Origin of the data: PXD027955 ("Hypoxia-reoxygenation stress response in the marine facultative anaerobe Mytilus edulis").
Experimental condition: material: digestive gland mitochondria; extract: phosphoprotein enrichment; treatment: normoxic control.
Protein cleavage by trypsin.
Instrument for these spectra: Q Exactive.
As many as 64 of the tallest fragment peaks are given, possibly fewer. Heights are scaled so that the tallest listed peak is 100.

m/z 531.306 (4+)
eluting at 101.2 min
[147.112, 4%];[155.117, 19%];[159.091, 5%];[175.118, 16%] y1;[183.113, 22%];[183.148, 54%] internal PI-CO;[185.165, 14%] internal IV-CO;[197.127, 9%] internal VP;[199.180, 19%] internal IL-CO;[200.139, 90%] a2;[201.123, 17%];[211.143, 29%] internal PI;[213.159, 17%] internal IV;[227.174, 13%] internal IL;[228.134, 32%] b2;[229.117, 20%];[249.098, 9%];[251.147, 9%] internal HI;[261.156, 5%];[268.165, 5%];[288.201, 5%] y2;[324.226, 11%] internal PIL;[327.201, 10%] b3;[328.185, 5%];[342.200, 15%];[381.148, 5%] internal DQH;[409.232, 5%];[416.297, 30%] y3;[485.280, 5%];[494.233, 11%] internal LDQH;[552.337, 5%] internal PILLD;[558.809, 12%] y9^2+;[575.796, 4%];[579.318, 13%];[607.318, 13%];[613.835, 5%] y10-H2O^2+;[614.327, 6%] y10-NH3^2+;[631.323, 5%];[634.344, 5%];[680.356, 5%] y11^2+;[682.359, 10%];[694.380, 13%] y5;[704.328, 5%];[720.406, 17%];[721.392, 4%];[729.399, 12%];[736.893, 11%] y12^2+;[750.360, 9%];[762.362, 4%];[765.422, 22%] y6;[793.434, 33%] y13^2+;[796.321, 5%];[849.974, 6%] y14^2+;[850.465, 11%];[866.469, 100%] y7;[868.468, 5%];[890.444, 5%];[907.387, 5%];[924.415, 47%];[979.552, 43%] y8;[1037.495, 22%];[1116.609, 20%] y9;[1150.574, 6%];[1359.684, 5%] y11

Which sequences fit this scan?
NIVPILLDQHITAYDKIR
Confidence: confident
Next best: none in contention
Probable second peptide in the scan: LDLVIIGYGDRDNK, 3+, precursor 530.96. Ions: y1 147.112, b2 229.117, y2 261.156, b3 342.200, y6 704.328, y8 924.415, y9 1037.495, y10 1150.574